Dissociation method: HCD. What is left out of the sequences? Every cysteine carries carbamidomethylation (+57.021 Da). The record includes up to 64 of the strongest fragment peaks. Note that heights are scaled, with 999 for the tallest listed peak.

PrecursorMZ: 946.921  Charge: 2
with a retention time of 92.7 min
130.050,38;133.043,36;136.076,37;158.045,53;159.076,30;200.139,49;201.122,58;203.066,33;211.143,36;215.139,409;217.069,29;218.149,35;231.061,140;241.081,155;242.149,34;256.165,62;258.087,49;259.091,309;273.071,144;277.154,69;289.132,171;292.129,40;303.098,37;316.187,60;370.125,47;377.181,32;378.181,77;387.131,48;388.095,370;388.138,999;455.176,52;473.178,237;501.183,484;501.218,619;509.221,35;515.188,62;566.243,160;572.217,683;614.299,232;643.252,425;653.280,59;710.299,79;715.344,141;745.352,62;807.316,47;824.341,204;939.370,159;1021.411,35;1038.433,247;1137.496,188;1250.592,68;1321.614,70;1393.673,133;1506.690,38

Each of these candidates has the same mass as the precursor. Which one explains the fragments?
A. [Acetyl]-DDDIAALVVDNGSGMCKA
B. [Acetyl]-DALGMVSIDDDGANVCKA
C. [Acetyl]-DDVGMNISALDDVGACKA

Answer: A ([Acetyl]-DDDIAALVVDNGSGMCKA).

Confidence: 0.99
Interpreted peaks:
mz,ion
218.149,y_2
378.181,y_3
509.221,y_4
566.243,y_5
653.280,y_6
710.299,y_7
824.341,y_8
939.370,y_9
1038.433,y_10
1137.496,y_11
1250.592,y_12
1321.614,y_13
158.045,b_1
273.071,b_2
388.095,b_3
501.183,b_4
572.217,b_5
643.252,b_6
200.139,y_2-H2O
201.122,y_2-NH3
807.316,y_8-NH3
1021.411,y_10-NH3
130.050,a_1
203.066,int(DD-CO)
231.061,int(DD)
256.165,int(IAA)
289.132,int(CK)
133.043,immonium C(cam)